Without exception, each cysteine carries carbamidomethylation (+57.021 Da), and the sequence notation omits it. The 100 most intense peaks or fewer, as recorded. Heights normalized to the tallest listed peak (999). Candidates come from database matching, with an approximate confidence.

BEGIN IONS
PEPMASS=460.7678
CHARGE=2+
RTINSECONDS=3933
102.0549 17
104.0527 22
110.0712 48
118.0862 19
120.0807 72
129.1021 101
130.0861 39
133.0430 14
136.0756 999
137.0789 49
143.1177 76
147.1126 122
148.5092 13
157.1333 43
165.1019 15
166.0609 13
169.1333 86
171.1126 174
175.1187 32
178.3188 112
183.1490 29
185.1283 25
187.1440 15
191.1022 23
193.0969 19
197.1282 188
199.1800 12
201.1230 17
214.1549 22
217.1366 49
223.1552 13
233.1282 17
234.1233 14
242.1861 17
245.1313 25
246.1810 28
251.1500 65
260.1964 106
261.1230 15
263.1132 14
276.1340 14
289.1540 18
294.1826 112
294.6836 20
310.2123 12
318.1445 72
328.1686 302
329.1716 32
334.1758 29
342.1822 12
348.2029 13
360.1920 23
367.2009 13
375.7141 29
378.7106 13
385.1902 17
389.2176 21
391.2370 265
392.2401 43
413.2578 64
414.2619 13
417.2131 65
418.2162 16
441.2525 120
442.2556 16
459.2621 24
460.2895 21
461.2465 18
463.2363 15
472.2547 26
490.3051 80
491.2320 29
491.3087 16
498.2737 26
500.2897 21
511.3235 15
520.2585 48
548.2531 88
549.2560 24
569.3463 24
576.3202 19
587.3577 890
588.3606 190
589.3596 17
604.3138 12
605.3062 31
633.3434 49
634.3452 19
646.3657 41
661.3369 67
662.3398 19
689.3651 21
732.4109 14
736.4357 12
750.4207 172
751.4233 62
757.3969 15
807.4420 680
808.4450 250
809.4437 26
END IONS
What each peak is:
* 104.0527 = imm M
* 129.1021 = y1-H2O
* 130.0861 = y1-NH3
* 136.0756 = imm Y
* 137.0789 = imm Y iso1
* 143.1177 = a2
* 147.1126 = y1
* 169.1333 = int. PV-CO
* 171.1126 = b2
* 197.1282 = int. PV
* 217.1366 = int. ML-CO
* 233.1282 = int. YP-CO
* 242.1861 = y2-H2O
* 245.1313 = int. ML
* 260.1964 = y2
* 261.1230 = int. YP
* 294.1826 = y5(2+)
* 294.6836 = y5(2+) iso1
* 318.1445 = int. GYP
* 328.1686 = int. PVM
* 329.1716 = int. PVM iso1
* 334.1758 = b3
* 360.1920 = int. YPV
* 367.2009 = y6-NH3(2+)
* 375.7141 = y6(2+)
* 391.2370 = y3
* 392.2401 = y3 iso1
* 417.2131 = int. GYPV
* 418.2162 = int. GYPV iso1
* 441.2525 = int. PVML
* 442.2556 = int. PVML iso1
* 490.3051 = y4
* 491.2320 = int. YPVM
* 491.3087 = y4 iso1
* 587.3577 = y5
* 588.3606 = y5 iso1
* 589.3596 = y5 iso2
* 633.3434 = a6
* 634.3452 = a6 iso1
* 661.3369 = b6
* 662.3398 = b6 iso1
* 750.4207 = y6
* 751.4233 = y6 iso1
* 807.4420 = y7
* 808.4450 = y7 iso1
* 809.4437 = y7 iso2
Leading candidate: IGYPVMLK (0.95)
Mods: none
Elemental formula: C44H73N9O10S
Precursor error: +1.0 ppm
Cleavages seen: 7 of 7
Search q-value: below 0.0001
Measured neutral mass: 919.521 Da
Order not shown by the fragments: none

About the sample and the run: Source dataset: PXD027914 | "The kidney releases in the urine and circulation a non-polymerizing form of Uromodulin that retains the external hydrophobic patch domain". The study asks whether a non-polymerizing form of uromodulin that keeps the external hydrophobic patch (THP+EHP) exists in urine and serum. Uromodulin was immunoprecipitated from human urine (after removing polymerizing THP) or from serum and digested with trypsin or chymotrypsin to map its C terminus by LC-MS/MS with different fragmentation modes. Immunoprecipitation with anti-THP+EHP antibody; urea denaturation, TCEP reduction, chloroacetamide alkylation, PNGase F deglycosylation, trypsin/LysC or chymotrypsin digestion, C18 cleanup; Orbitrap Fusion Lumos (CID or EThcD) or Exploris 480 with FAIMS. Recorded for this sample: organism: Homo sapiens; method: Orbitrap Fusion Lumos, trypsin digest, EThcD. Peptides were produced with trypsin as the protease. Which fragmentation method? HCD.